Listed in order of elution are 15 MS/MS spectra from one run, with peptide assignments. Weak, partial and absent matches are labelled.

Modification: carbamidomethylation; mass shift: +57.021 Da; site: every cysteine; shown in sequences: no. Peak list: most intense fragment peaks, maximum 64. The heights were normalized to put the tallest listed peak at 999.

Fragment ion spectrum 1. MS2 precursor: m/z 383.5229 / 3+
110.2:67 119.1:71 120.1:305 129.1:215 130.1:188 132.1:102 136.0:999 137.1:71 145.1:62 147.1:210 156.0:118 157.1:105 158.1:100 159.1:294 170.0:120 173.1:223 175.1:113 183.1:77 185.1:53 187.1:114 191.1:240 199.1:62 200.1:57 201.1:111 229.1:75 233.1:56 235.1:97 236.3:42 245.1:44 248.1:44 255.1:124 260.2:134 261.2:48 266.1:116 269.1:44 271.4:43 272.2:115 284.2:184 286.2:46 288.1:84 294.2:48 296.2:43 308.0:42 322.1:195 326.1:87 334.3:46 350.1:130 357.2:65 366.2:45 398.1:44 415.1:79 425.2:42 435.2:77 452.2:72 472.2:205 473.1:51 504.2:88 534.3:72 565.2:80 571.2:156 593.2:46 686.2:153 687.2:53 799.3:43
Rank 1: YWLDVGMHK
Confidence: 99%
Elemental formula: C54H77N13O13S
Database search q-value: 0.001
Organism: Drosophila melanogaster
Labelled peaks: {"136.0": "immonium Y", "159.1": "immonium W", "191.1": "y5+++", "129.1": "y1-H2O+", "147.1": "y1+", "472.2": "y4+", "322.1": "a2+", "284.2": "y2+", "571.2": "y5+", "686.2": "y6+", "350.1": "b2+", "266.1": "y2-H2O+", "415.1": "y3+", "435.2": "a3+", "687.2": "y6+ M+1", "473.1": "y4+ M+1", "286.2": "y5++", "398.1": "y3-NH3+"}

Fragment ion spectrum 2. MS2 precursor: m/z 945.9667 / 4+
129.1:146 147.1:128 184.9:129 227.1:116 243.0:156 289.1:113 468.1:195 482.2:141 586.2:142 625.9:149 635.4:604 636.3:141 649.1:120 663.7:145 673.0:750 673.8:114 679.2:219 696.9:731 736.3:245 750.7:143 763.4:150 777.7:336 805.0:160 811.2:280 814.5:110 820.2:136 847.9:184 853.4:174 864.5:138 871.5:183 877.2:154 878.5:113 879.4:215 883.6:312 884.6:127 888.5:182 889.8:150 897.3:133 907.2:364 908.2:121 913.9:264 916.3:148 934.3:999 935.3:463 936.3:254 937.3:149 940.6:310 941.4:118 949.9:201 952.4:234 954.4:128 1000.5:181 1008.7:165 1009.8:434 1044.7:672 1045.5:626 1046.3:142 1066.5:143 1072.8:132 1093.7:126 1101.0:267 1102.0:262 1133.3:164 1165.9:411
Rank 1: SRPPNTSRPPSLHVDDFLALETCGAQPTGPTGYNK
Confidence: 90%
Elemental formula: C163H254N48O54S
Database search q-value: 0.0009
Organism: Drosophila melanogaster
Labelled peaks: {"934.3": "y9+", "673.0": "b18+++", "696.9": "b19+++", "1044.7": "b19++", "635.4": "b17+++", "935.3": "y9+ M+1", "1165.9": "b21++", "907.2": "b25+++", "777.7": "b21+++", "1101.0": "b20++ or b31+++", "736.3": "y7+", "952.4": "b17++", "679.2": "y6+", "879.4": "b8-NH3+ or b16++", "1133.3": "y11+", "916.3": "y9-H2O+", "129.1": "y1-H2O+", "147.1": "y1+", "227.1": "b2-NH3+"}

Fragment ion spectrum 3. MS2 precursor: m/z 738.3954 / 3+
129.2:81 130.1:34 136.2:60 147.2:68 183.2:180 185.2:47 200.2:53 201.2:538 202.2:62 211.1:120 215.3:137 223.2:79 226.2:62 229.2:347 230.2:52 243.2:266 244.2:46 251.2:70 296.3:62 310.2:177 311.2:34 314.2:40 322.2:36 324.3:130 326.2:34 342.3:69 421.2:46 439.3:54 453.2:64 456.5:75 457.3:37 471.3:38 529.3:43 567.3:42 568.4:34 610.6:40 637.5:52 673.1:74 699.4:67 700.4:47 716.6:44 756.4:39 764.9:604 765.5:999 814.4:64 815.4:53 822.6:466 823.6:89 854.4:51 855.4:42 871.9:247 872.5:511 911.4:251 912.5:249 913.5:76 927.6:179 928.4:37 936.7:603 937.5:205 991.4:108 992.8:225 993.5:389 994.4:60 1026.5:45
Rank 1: EVIEVDPSAGPKPLTIQEYK
Confidence: 99%
Elemental formula: C100H161N23O33
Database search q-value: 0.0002
Organism: Drosophila melanogaster
Labelled peaks: {"764.9": "y14++", "936.7": "y17++", "201.2": "a2+", "822.6": "y15++", "993.5": "y18++", "229.2": "b2+", "871.9": "y16++", "927.6": "y17-H2O++", "310.2": "y2+", "324.3": "b3-H2O+", "211.1": "b2-H2O+", "991.4": "y8+", "129.2": "y1-H2O+", "673.1": "y12++", "342.3": "b3+", "147.2": "y1+", "453.2": "b4-H2O+", "136.2": "immonium Y", "439.3": "y3+", "637.5": "y11++", "421.2": "y3-H2O+", "716.6": "y13++", "567.3": "y4+", "314.2": "a3+", "471.3": "b4+"}

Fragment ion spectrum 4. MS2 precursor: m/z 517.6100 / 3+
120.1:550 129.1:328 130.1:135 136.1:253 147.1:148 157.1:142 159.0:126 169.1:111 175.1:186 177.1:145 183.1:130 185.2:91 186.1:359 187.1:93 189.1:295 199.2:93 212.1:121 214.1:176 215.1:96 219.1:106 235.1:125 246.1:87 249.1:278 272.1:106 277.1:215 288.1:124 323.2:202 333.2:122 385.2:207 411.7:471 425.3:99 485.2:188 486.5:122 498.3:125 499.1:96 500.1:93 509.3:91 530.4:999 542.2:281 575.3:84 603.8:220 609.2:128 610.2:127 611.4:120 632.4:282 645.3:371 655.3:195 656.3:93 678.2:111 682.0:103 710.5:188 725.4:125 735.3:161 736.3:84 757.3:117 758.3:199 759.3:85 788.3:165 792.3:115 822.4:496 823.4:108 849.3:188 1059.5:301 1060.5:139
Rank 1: MGVGFPLGHLGPPGSK
Confidence: 99%
Elemental formula: C71H111N19O18S
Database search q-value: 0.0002
Labelled peaks: {"530.4": "y11++", "120.1": "immonium F", "129.1": "y1-H2O+", "1059.5": "y11+", "189.1": "b2+", "632.4": "y13++", "542.2": "y6+", "603.8": "y12++", "655.3": "y7+", "485.2": "y5+", "849.3": "y9+", "710.5": "y15++", "147.1": "y1+", "1060.5": "y11+ M+1", "288.1": "b3+", "792.3": "y8+", "682.0": "y14++", "425.3": "y9++", "656.3": "y7+ M+1"}

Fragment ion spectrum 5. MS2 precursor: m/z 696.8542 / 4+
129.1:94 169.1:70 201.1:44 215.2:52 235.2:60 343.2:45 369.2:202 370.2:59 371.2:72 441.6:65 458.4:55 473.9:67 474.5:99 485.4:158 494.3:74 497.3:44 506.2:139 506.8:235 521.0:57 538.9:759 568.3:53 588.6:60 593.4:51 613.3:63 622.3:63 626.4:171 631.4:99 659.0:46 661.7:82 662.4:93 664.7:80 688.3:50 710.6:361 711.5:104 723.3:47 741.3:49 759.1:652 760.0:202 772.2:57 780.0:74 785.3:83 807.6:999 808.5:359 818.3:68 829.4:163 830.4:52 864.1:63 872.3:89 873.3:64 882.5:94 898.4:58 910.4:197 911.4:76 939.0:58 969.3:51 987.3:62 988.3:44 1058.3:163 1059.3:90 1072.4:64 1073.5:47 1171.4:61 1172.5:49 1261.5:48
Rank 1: APMPPFMNTAIPPPHIMQNMAKPPR
Confidence: 99%
Elemental formula: C125H198N34O30S4
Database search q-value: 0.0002
Organism: Drosophila melanogaster
Labelled peaks: {"807.6": "y14++", "538.9": "y14+++", "759.1": "y13++", "710.6": "y12++", "369.2": "y3+", "829.4": "y22+++", "1058.3": "b10+", "506.2": "y13+++", "1059.3": "b10+ M+1", "494.3": "b5+", "169.1": "b2+", "864.1": "y15++", "987.3": "b9+", "1171.4": "b11+", "370.2": "y3+ M+1", "772.2": "b7+", "568.3": "y5+", "593.4": "y10++", "1172.5": "b11+ M+1", "497.3": "y4+", "988.3": "b9+ M+1"}

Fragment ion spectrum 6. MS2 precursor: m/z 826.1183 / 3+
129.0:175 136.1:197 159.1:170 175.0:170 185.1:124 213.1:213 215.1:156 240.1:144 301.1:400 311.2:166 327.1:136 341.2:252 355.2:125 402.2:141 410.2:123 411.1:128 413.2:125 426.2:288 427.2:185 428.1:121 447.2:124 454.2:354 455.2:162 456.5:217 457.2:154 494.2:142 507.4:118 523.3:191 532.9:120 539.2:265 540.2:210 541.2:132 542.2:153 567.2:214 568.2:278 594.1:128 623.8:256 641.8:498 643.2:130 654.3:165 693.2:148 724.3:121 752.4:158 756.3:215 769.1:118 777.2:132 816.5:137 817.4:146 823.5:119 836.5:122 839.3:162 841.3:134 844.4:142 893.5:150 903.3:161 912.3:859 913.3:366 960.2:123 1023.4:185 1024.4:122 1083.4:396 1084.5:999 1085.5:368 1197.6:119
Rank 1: VLLQSLPAAAVNSATQPGDLQTPGK
Confidence: 90%
Elemental formula: C108H182N30O36
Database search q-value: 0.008
Labelled peaks: {"912.3": "y9+", "301.1": "y3+", "913.3": "y9+ M+1", "454.2": "b4+", "213.1": "b2+", "523.3": "b5-H2O+", "1023.4": "y10-NH3+", "129.0": "y1-H2O+", "654.3": "b6+", "893.5": "b9+", "402.2": "y4+", "643.2": "y6+", "185.1": "a2+", "1024.4": "y10-NH3+ M+1"}

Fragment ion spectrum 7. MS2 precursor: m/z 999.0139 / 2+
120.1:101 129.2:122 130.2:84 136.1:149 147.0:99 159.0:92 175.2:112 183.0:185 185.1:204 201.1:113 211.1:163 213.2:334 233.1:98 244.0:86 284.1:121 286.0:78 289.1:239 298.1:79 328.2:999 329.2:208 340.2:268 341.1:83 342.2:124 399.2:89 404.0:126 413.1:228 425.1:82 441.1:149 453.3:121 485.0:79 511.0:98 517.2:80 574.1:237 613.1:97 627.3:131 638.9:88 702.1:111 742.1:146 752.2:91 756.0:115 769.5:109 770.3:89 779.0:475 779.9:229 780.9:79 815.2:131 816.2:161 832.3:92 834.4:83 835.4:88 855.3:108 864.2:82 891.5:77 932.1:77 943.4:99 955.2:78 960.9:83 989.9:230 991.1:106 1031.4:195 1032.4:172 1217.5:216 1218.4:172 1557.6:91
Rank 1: LVDLPLEGETDLQGLDNR
Confidence: 99%
Elemental formula: C85H141N23O32
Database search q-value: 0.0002
Organism: Drosophila melanogaster
Labelled peaks: {"328.2": "b3+", "779.0": "y14++", "213.2": "b2+", "289.1": "y2+", "574.1": "y5+", "989.9": "prec-H2O++", "413.1": "a4+", "1217.5": "y11+", "185.1": "a2+", "1031.4": "y9+", "1218.4": "y11+ M+1", "441.1": "b4+", "815.2": "y7+", "404.0": "y3+", "175.2": "y1+", "702.1": "y6+", "752.2": "a7+", "835.4": "y15++", "517.2": "y4+"}

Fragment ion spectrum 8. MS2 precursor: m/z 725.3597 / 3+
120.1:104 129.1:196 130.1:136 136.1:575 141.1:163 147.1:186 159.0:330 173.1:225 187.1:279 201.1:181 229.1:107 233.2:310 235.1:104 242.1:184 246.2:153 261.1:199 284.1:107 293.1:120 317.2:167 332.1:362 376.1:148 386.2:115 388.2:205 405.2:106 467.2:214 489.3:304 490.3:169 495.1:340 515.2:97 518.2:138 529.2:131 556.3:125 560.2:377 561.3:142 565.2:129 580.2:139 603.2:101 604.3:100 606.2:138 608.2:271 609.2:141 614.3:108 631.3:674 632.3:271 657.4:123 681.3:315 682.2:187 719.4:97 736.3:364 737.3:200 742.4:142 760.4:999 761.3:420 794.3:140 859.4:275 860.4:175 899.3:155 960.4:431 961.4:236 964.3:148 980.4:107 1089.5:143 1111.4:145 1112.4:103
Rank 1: GEPYAYIQYETVEAATAAVK
Confidence: 99%
Elemental formula: C99H148N22O33
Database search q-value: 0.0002
Organism: Drosophila melanogaster
Labelled peaks: {"760.4": "y8+", "631.3": "y7+", "136.1": "immonium Y", "960.4": "y10+", "761.3": "y8+ M+1", "560.2": "y6+", "159.0": "a2+", "681.3": "b6+", "489.3": "y5+", "187.1": "b2+", "859.4": "y9+", "608.2": "b10++", "632.3": "y7+ M+1", "961.4": "y10+ M+1", "388.2": "y4+", "147.1": "y1+", "860.4": "y9+ M+1", "317.2": "y3+", "246.2": "y2+", "1089.5": "y11+", "561.3": "y6+ M+1", "742.4": "y8-H2O+", "794.3": "b7+", "518.2": "b5+", "614.3": "y7-NH3+", "229.1": "y2-NH3+", "284.1": "b3+", "719.4": "prec-H2O+++"}

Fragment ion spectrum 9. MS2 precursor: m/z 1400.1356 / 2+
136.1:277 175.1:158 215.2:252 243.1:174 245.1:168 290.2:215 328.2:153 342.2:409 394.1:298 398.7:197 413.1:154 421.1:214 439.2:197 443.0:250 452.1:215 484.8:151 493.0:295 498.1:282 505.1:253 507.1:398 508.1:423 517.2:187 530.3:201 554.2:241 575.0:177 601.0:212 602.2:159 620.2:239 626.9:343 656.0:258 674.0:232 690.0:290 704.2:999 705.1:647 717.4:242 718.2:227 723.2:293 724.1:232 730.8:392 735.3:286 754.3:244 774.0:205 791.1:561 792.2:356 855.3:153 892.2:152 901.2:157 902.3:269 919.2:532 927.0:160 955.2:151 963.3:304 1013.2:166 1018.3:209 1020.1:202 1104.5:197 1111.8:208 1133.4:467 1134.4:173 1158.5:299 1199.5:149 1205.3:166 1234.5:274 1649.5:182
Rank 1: ELVDYDLDSTPMSVTDVQSPMSVDR
Confidence: 99%
Elemental formula: C117H187N29O46S2
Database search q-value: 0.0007
Labelled peaks: {"704.2": "y6+", "791.1": "y7+", "919.2": "y8+", "1133.4": "y10+", "342.2": "b3+", "792.2": "y7+ M+1", "963.3": "b8+", "735.3": "b6+", "136.1": "immonium Y", "1234.5": "y11+", "902.3": "y8-NH3+", "215.2": "a2+", "717.4": "b6-H2O+", "620.2": "b5+", "290.2": "y2+", "1018.3": "y9+", "439.2": "b4-H2O+", "243.1": "b2+", "1134.4": "y10+ M+1", "175.1": "y1+", "901.2": "y8-H2O+"}

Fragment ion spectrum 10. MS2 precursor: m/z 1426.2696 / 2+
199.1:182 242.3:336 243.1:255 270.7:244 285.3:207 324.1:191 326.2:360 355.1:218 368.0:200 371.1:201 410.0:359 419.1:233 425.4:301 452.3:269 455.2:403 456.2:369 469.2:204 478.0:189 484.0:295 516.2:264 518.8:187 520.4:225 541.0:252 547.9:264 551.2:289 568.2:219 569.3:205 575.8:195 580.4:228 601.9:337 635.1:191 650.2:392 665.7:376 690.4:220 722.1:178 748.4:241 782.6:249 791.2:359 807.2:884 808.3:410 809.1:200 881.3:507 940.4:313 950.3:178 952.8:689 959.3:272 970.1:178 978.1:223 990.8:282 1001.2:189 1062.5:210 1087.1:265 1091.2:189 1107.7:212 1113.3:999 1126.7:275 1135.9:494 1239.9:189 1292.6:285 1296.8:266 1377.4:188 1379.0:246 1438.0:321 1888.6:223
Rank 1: LIQNVPIDVGSPVVQVSIADPYVCLR
Confidence: 60%
Labelled peaks: {"807.2": "y6+", "808.3": "y6+ M+1", "551.2": "b5-NH3+", "1292.6": "y11+", "452.3": "b4-NH3+", "568.2": "b5+", "355.1": "b3+", "469.2": "b4+", "199.1": "a2+"}

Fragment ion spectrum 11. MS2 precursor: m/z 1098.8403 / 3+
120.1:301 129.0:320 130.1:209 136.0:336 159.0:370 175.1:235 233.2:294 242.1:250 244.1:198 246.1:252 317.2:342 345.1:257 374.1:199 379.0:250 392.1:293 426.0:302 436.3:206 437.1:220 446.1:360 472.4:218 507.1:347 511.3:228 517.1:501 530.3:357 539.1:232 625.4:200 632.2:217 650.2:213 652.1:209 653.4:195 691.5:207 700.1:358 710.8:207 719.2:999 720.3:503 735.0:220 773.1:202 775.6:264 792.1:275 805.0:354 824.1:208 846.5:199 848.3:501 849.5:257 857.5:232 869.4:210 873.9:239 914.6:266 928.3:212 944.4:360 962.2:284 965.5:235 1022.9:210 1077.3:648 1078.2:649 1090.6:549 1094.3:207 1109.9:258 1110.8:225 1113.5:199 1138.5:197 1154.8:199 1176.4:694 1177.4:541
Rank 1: AVKEDSTDFTGWTYLLQYVDNESDAEAAR
Confidence: 99%
Elemental formula: C144H212N36O53
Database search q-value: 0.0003
Organism: Drosophila melanogaster
Labelled peaks: {"719.2": "y7+", "1176.4": "y11+", "1077.3": "y10+", "1177.4": "y11+ M+1", "720.3": "y7+ M+1", "848.3": "y8+", "517.1": "y5+", "159.0": "immonium W", "446.1": "y4+", "317.2": "y3+", "136.0": "immonium Y", "120.1": "immonium F", "962.2": "y9+", "914.6": "b16++", "1109.9": "b19++", "246.1": "y2+", "175.1": "y1+", "539.1": "y10++", "632.2": "y6+", "1094.3": "b10+"}

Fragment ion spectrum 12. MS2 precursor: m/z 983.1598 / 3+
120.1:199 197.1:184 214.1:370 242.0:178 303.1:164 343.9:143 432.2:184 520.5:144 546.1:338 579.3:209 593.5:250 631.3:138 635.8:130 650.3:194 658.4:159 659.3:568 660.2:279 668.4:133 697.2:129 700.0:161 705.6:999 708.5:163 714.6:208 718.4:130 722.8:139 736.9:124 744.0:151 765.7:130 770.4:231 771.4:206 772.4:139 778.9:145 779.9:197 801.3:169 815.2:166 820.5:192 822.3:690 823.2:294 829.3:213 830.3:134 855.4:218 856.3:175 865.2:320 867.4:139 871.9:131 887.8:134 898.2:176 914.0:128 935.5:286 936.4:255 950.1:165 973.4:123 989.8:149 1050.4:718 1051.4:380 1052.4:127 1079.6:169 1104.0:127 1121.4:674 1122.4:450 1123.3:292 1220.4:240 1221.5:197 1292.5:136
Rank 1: QLPMVGPHFAANFM[Oxidation]VAVADLYLNEQR
Confidence: 60%
Alternative assignments: QLPM[Oxidation]VGPHFAANFMVAVADLYLNEQR 35%
Organism: Drosophila melanogaster
Labelled peaks under the best match: {"705.6": "b13++", "1050.4": "y8+", "822.3": "y6+", "1121.4": "y9+", "659.3": "y5+", "1122.4": "y9+ M+1", "1051.4": "y8+ M+1", "214.1": "a2+", "546.1": "y4+", "823.2": "y6+ M+1", "935.5": "y7+ or y16++", "660.2": "y5+ M+1", "1220.4": "y10+", "770.4": "b14-H2O++", "855.4": "b16-H2O++", "829.3": "b15++", "120.1": "immonium F", "1221.5": "y10+ M+1", "432.2": "y3+", "242.0": "b2+", "303.1": "y2+", "914.0": "b17++"}

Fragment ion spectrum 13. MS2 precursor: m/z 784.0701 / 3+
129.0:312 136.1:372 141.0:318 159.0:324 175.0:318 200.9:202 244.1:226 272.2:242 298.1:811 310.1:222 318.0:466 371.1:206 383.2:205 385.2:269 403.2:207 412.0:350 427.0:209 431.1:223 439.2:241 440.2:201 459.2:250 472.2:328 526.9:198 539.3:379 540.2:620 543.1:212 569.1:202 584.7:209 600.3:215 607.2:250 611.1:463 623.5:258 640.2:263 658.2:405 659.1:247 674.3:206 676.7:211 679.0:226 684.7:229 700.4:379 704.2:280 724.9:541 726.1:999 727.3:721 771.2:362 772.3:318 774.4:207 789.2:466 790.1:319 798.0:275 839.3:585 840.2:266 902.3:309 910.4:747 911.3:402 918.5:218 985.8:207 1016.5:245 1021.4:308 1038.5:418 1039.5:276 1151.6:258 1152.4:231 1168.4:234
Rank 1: AMDLSGTLIPAELQALWTEYK
Confidence: 99%
Elemental formula: C107H168N24O33S
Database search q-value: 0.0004
Labelled peaks: {"910.4": "y7+", "540.2": "y4+", "839.3": "y6+", "724.9": "y12++", "789.2": "b8+", "318.0": "b3+", "1038.5": "y8+", "658.2": "b7-H2O+", "911.3": "y7+ M+1", "136.1": "immonium Y", "159.0": "immonium W", "175.0": "a2+", "129.0": "y1-H2O+", "902.3": "b9+", "1021.4": "b19++ or y8-NH3+", "1039.5": "y8+ M+1", "840.2": "y6+ M+1", "1151.6": "y9+", "439.2": "y3+", "1152.4": "y9+ M+1", "431.1": "b4+", "310.1": "y2+", "600.3": "b12++", "676.7": "y11++"}

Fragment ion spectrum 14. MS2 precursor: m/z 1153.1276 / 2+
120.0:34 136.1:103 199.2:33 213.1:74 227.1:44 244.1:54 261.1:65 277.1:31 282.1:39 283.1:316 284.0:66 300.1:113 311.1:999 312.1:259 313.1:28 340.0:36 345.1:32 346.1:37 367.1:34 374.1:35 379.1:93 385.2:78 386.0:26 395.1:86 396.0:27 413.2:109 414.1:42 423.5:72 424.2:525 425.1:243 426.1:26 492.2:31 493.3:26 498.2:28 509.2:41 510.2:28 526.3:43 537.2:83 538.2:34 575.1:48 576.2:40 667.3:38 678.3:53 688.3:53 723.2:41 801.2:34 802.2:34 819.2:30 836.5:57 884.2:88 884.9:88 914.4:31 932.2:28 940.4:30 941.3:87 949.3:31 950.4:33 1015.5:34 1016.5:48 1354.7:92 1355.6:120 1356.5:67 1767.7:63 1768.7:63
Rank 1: AQTIRQIHMLYAKELFTNK
Confidence: 60%
Labelled peaks: {"283.1": "b3-H2O+", "1355.6": "b11+", "136.1": "immonium Y", "1356.5": "b11+ M+1", "261.1": "y2+", "244.1": "y2-NH3+", "509.2": "y4+", "120.0": "immonium F", "950.4": "y8+", "345.1": "y3-NH3+", "492.2": "y4-NH3+"}

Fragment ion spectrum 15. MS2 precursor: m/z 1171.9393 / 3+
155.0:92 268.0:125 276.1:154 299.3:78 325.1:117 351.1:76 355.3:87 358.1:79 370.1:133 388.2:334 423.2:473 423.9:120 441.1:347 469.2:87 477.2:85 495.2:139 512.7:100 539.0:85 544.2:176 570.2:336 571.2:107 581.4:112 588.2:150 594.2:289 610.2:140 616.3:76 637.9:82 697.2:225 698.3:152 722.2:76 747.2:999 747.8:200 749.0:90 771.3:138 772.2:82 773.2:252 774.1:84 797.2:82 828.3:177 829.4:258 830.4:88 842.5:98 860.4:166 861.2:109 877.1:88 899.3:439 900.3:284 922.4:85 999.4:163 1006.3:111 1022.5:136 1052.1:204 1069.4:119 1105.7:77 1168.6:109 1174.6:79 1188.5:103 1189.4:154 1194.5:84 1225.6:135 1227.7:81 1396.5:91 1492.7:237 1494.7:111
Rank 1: [Gln->pyro-Glu]-QDLTFQGSGYNMSPLGVSGVPGLGGLVAGGVAGVAVAK
Confidence: 90%
Elemental formula: C156H249N41O49S
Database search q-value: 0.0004
Organism: Drosophila melanogaster
Labelled peaks: {"747.2": "y18++", "423.2": "b4-H2O+", "899.3": "y11+ or b9-H2O+", "441.1": "b4+", "570.2": "b5-H2O+", "388.2": "y4+", "773.2": "b7+", "1492.7": "y18+", "1052.1": "y25++", "828.3": "y10+", "544.2": "y6+", "860.4": "b8+", "588.2": "b5+", "771.3": "y9+", "1225.6": "y15+", "370.1": "y4-H2O+", "1168.6": "y14+", "861.2": "b8+ M+1", "571.2": "b5-H2O+ M+1", "469.2": "y5-H2O+", "1194.5": "b11+", "774.1": "b7+ M+1", "772.2": "y9+ M+1", "358.1": "y8++"}

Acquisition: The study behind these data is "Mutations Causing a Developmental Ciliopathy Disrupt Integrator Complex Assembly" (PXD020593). The study covers Drosophila melanogaster and Homo sapiens. enzyme=trypsin. Analysis was carried out on Orbitrap Fusion. Fragment masses are of low resolution, good to about 0.5 m/z.